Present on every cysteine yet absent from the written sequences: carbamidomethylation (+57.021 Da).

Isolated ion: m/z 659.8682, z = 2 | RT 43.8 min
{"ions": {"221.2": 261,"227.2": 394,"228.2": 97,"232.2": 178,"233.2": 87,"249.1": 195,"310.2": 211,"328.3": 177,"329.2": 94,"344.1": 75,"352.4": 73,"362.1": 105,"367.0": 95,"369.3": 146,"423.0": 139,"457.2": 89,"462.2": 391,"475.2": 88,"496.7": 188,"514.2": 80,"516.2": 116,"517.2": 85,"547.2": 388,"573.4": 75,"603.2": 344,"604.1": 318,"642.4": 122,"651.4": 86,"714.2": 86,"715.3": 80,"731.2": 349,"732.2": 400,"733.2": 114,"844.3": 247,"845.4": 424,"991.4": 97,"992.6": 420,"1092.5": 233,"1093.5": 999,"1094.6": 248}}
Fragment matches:
227.2  b2+
547.2  y9++
731.2  y6+
603.2  y5+
844.3  y7+
1092.5  y9+
310.2  b3-H2O+
232.2  y2+
328.3  b3+
369.3  y3+
423.0  y7++
516.2  y4+
991.4  y8+
457.2  b4-H2O+
475.2  b4+
714.2  y6-NH3+
Interpretation: IITFLQSFHGR - high, 99%
Calculated monoisotopic mass: 1317.7194 Da
Precursor error: +1.9 ppm
Share of listed intensity explained: 39%
Backbone bonds with an ion: 8 of 10
Organism: Bacillus subtilis
Observed mass: 1317.722 Da

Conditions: The sample material stems from Bacillus subtilis subsp. subtilis NCIB 3610 = ATCC 6051 = DSM 10. Sample conditions: strain: NCIB 3610; material: pellicle biofilm cells; time: 32 h. Protein cleavage by trypsin. Fragment ions were generated by HCD. Fragment m/z values are accurate only to about 0.5.